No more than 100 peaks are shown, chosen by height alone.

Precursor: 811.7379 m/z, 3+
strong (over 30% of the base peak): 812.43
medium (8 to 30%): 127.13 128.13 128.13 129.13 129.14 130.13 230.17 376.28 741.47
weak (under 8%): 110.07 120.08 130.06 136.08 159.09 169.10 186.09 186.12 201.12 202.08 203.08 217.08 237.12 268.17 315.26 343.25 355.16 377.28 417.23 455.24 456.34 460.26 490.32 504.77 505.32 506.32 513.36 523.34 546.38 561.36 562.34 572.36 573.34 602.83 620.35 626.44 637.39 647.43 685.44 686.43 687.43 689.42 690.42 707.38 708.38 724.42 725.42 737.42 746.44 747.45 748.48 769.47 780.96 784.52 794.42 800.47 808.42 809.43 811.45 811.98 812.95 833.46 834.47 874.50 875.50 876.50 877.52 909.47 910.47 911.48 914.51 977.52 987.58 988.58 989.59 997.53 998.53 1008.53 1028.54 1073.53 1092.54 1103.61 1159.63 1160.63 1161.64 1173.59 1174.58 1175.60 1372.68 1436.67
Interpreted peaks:
m/z 376.28: y1
m/z 523.34: y2
m/z 637.39: y3
m/z 724.42: y4
m/z 997.53: y6
m/z 460.26: b2
m/z 573.34: b3
m/z 686.43: b4
m/z 833.46: b5
m/z 977.52: b7
m/z 1092.54: b8
m/z 1436.67: b12
m/z 794.42: y5-NH3
m/z 769.47: b5-CH4SO
m/z 1028.54: b8-CH4SO
m/z 1372.68: b12-CH4SO
m/z 120.08: Imm-F
m/z 159.09: Imm-W
m/z 230.17: cleaved tag
m/z 127.13: tag reporter
m/z 128.13: tag reporter
m/z 128.13: tag reporter
m/z 129.13: tag reporter
m/z 129.14: tag reporter
m/z 130.13: tag reporter
m/z 377.28: y1 iso1
m/z 687.43: b4 iso1
m/z 725.42: y4 iso1
m/z 834.47: b5 iso1
m/z 998.53: y6 iso1
Sequences that fit:
1) [+229.1629]-ETILM[+15.9949]GSDTGGEWSSNFK[+229.1629] [0.99]
Chemical formula: C100[13C]8H167N23[15N]2O36S
Monoisotopic mass: 2432.1935 Da
Precursor error: -0.7 ppm
Measured neutral mass: 2432.192 Da
Order taken from the database: E1-T2, G6-S7, T9-E12, W13-S14

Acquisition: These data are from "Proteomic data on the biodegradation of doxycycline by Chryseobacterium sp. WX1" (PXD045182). Organism(s): Chryseobacterium sp. P567. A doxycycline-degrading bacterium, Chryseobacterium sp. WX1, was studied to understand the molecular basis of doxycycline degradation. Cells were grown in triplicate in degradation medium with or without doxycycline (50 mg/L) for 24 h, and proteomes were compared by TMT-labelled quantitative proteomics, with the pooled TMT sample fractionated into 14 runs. Experimental condition: strain: WX1; material: cells; time: 24 h; medium: doxycycline degradation medium. The proteins underwent trypsin digestion. The fragmentation method was HCD, and the measurements were made on Orbitrap Exploris 480.